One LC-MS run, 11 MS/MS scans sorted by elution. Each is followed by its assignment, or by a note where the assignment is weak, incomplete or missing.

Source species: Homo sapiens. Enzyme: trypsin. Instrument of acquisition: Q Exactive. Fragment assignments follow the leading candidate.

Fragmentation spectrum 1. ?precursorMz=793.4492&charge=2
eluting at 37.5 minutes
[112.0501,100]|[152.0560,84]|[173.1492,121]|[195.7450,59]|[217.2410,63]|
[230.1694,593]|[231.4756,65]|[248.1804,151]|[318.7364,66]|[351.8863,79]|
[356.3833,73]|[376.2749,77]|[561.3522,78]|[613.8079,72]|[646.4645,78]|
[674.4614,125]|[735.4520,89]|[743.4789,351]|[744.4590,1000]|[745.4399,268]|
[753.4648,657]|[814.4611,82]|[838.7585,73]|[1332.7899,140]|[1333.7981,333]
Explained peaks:
744.4590 p-H3PO4(2+)
230.1694 tag ion
743.4789 b3-H3PO4
745.4399 y5
674.4614 b2
814.4611 y6-H3PO4
646.4645 a2
561.3522 y3
376.2749 y1
Candidate: [TMT6plex]-SK[TMT6plex]S[Phospho]PSGQK[TMT6plex] (secure)

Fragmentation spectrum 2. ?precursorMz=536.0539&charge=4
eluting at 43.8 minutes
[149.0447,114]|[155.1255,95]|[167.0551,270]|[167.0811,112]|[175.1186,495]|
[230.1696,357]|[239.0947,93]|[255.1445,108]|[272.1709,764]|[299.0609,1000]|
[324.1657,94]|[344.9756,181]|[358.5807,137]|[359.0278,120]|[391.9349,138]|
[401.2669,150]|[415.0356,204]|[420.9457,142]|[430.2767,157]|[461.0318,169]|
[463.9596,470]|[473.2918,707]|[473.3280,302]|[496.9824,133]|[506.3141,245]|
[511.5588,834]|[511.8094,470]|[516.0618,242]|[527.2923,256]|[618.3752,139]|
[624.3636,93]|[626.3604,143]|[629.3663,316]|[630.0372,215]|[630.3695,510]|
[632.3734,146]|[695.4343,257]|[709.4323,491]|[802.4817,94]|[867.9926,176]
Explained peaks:
511.5588 p-H3PO4(4+)
272.1709 y2
473.2918 b6(3+)
175.1186 y1
709.4323 b6(2+)
511.8094 p-H3PO4(4+) isotope
230.1696 tag ion
527.2923 y5-H3PO4
506.3141 b7(3+)
430.2767 b5(3+)
401.2669 b4(3+)
626.3604 y6-H3PO4
358.5807 b3(3+)
255.1445 y2-NH3
802.4817 b8(2+)
Candidate: [TMT6plex]-K[TMT6plex]K[TMT6plex]EQSEVSVS[Phospho]PR (secure)

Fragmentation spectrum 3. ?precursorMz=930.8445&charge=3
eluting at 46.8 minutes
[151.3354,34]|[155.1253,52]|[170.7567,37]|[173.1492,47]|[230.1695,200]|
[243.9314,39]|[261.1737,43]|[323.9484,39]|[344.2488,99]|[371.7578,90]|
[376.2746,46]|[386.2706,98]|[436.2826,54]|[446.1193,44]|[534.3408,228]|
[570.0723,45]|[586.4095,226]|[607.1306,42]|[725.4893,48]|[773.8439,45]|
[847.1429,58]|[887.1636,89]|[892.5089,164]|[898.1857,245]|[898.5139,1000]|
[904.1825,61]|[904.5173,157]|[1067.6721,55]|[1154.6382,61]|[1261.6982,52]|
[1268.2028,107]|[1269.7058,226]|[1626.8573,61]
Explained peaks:
898.1857 p-H3PO4(3+)
534.3408 y7(2+)
586.4095 y3
230.1695 tag ion
386.2706 b1
371.7578 y4(2+)
1067.6721 y7
436.2826 y5(2+)
725.4893 y4-NH3
376.2746 y1
Candidate: [TMT6plex]-RPNK[TMT6plex]QEESES[Phospho]PVERPLK[TMT6plex] (favoured); alternatively [TMT6plex]-RPNK[TMT6plex]QEES[Phospho]ESPVERPLK[TMT6plex] (outside chance)

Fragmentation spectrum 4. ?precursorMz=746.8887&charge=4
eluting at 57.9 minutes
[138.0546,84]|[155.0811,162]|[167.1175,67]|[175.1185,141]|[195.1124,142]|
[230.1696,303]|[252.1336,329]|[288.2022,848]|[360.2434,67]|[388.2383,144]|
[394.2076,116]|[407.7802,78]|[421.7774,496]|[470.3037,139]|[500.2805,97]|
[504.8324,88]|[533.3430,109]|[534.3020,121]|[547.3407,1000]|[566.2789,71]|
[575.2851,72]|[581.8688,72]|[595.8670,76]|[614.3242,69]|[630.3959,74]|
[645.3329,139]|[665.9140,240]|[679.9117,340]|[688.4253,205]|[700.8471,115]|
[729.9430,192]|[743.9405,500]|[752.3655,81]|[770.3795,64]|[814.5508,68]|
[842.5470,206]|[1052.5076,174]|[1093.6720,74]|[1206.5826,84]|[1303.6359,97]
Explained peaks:
547.3407 b7(2+)
288.2022 y2
743.9405 b11(2+)
421.7774 b4(2+)
679.9117 b10(2+)
252.1336 int(PPG)
230.1696 tag ion
842.5470 b4
1052.5076 y10-H3PO4
155.0811 int(PG)
388.2383 b2
195.1124 int(PP)
175.1185 y1
470.3037 b5(2+)
394.2076 int(PPAQ)
700.8471 y14-H3PO4(2+)
1303.6359 y13-H3PO4
500.2805 y4
1206.5826 y12-H3PO4
595.8670 b8(2+)
1093.6720 b7
575.2851 y11-H3PO4(2+)
614.3242 y5
814.5508 a4
167.1175 int(PP-CO)
360.2434 a2
770.3795 y7-H3PO4
Candidate: [TMT6plex]-GTPK[TMT6plex]PPGPPAQPPGPPNAS[Phospho]SNPDLR (uncertain); alternatively [TMT6plex]-GTPK[TMT6plex]PPGPPAQPPGPPNASS[Phospho]NPDLR (uncertain)

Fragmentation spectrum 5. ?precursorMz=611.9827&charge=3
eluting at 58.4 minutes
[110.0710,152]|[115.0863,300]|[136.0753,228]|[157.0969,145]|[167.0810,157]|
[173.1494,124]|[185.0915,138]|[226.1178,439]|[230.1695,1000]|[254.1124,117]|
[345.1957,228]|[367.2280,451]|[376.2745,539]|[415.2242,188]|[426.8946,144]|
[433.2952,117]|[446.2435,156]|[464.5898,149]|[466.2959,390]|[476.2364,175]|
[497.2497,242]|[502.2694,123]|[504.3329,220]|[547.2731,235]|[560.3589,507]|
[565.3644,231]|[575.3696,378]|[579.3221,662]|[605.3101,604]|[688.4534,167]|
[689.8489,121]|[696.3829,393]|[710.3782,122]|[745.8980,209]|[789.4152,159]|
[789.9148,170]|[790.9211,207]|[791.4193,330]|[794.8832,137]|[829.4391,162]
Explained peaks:
230.1695 tag ion
579.3221 p-H3PO4(3+)
376.2745 y1
560.3589 y3
696.3829 y10-H3PO4(2+)
497.2497 y10(3+)
547.2731 b3
136.0753 Imm-Y
345.1957 b1
476.2364 b2
Candidate: [TMT6plex]-DMAQS[Phospho]IYRPSK[TMT6plex] (probable); alternatively [TMT6plex]-DMAQSIY[Phospho]RPSK[TMT6plex] (outside chance)

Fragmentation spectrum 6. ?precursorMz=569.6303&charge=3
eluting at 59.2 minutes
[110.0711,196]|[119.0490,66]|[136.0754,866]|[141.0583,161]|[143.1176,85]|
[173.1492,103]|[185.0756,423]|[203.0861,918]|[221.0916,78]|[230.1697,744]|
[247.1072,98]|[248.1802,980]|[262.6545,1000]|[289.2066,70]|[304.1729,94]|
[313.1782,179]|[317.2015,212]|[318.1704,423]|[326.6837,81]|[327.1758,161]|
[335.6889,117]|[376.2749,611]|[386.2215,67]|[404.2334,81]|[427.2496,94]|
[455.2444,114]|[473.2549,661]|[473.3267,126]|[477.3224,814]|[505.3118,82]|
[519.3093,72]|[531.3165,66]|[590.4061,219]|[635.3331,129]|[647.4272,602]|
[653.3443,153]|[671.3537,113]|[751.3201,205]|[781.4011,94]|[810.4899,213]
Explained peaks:
136.0754 Imm-Y
477.3224 y2
230.1697 tag ion
473.2549 b3-H3PO4
376.2749 y1
647.4272 y4
590.4061 y3
810.4899 y5
317.2015 b1
751.3201 b5-H2O
671.3537 b5-H3PO4
404.2334 b2
221.0916 int(YG)
289.2066 a1
386.2215 b2-H2O
Candidate: [TMT6plex]-SSS[Phospho]PTQYGLTK[TMT6plex] (probable)

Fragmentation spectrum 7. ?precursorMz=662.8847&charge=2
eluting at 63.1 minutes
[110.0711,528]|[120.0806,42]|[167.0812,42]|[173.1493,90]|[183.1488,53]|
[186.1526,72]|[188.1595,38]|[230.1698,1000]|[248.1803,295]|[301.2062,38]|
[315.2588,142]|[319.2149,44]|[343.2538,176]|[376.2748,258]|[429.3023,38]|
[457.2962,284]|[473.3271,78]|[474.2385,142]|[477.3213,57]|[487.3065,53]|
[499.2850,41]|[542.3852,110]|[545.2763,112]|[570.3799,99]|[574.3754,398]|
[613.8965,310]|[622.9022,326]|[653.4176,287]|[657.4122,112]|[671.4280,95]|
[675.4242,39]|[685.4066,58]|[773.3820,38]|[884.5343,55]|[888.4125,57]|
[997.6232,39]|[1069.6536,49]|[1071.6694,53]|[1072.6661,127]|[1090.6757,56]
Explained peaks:
230.1698 tag ion
574.3754 y3
613.8965 p-H3PO4(2+)
653.4176 b4-H3PO4
457.2962 b2
376.2748 y1
343.2538 b1
315.2588 a1
657.4122 y4-H3PO4
542.3852 a3
570.3799 b3
477.3213 y2
884.5343 y6-H3PO4
429.3023 a2
Candidate: [TMT6plex]-LNIT[Phospho]PTK[TMT6plex] (secure)

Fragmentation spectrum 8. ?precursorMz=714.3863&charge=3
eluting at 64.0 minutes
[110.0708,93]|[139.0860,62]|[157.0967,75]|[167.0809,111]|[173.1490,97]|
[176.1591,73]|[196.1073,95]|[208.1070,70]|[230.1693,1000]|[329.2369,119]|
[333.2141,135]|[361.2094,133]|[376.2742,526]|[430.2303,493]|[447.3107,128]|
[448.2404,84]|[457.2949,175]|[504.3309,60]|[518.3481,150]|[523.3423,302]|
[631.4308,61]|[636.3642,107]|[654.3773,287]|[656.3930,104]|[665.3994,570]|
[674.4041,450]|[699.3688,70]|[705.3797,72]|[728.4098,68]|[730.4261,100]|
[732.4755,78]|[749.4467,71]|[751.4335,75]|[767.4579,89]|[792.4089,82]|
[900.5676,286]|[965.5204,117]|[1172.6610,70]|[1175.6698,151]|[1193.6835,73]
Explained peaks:
230.1693 tag ion
376.2742 y1
654.3773 b4
636.3642 b4-H2O
730.4261 y4
110.0708 Imm-H
767.4579 b5
749.4467 b5-H2O
504.3309 y2
Candidate: [TMT6plex]-HSLSIPPVSS[Phospho]PPEQK[TMT6plex] (favoured); alternatively [TMT6plex]-HSLSIPPVS[Phospho]SPPEQK[TMT6plex] (outside chance)

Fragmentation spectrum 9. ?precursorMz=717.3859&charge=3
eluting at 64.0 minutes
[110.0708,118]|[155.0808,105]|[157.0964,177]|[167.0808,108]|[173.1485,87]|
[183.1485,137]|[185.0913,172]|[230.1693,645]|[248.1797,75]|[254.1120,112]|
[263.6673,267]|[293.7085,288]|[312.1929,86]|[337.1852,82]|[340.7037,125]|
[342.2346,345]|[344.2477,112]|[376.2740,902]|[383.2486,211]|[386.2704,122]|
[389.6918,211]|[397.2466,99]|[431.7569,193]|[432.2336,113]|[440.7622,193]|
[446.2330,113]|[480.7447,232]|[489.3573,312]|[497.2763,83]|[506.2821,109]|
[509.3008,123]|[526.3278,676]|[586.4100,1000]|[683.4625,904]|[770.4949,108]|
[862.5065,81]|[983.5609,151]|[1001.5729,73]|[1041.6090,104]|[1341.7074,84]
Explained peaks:
586.4100 y3
683.4625 y4
376.2740 y1
526.3278 b3-H3PO4
230.1693 tag ion
342.2346 y4(2+)
489.3573 y2
293.7085 y3(2+)
263.6673 b3-H3PO4(2+)
480.7447 b7-H2O(2+)
389.6918 b5(2+)
440.7622 b7-H3PO4(2+)
157.0964 int(PS-CO)
185.0913 int(PS)
340.7037 b5-H3PO4(2+)
386.2704 b1
446.2330 b6(2+)
506.2821 b8-H3PO4(2+)
770.4949 y5
167.0808 int(PS-H2O)
155.0808 int(PG)
1041.6090 y8
397.2466 b6-H3PO4(2+)
312.1929 b4-H3PO4(2+)
Candidate: [TMT6plex]-RAS[Phospho]PGLSMPSSSPPIK[TMT6plex] (secure)

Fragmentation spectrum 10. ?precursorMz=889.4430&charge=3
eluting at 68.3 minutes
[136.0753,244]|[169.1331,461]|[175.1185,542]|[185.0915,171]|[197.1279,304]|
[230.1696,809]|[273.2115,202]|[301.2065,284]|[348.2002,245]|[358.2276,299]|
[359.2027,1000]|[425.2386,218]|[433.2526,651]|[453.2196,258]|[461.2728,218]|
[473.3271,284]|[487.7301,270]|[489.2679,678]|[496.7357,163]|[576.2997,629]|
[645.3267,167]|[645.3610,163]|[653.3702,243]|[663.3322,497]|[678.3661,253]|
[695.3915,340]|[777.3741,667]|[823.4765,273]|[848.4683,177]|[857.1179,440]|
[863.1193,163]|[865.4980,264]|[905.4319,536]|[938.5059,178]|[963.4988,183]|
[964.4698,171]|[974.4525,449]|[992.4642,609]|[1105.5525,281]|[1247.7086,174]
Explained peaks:
359.2027 y3
230.1696 tag ion
489.2679 b3
777.3741 b6
433.2526 y8-H3PO4(2+)
576.2997 b4
992.4642 b8
175.1185 y1
905.4319 b7
663.3322 b5
169.1331 int(PV-CO)
974.4525 b8-H2O
695.3915 y6-H3PO4
197.1279 int(PV)
358.2276 b2
301.2065 b1
1105.5525 b9
865.4980 y8-H3PO4
348.2002 y6-H3PO4(2+)
461.2728 a3
425.2386 int(PVLD)
273.2115 a1
964.4698 a8
185.0915 int(SP)
645.3267 b5-H2O
Candidate: [TMT6plex]-AGMSSNQSISSPVLDAVPRT[Phospho]PSR (secure)

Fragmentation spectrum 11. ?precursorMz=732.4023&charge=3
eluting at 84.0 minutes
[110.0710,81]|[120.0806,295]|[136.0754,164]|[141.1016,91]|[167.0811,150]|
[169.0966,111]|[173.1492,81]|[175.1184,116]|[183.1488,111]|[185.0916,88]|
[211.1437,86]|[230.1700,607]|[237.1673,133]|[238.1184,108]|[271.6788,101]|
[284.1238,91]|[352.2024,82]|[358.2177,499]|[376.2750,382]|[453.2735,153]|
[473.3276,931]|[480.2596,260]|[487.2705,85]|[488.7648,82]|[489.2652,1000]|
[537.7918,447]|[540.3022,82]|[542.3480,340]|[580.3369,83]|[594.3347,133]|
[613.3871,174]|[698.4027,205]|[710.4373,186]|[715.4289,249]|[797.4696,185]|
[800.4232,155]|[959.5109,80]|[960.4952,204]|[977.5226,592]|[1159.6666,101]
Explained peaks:
489.2652 b6(2+)
473.3276 y2
230.1700 tag ion
977.5226 b6
358.2177 b4(2+)
537.7918 b7(2+)
376.2750 y1
542.3480 y3-H3PO4
120.0806 Imm-F
480.2596 b6-H2O(2+)
715.4289 b4
698.4027 b4-NH3
960.4952 b6-NH3
710.4373 y5-H3PO4
797.4696 y6-H3PO4
613.3871 y4-H3PO4
167.0811 int(SP-H2O)
594.3347 b8(2+)
237.1673 y2(2+)
169.0966 int(PA)
183.1488 int(PL-CO)
271.6788 y3-H3PO4(2+)
141.1016 int(PA-CO)
185.0916 int(SP)
211.1437 int(PL)
959.5109 b6-H2O
Candidate: [TMT6plex]-RTLDFDPLLSPAS[Phospho]PK[TMT6plex] (secure)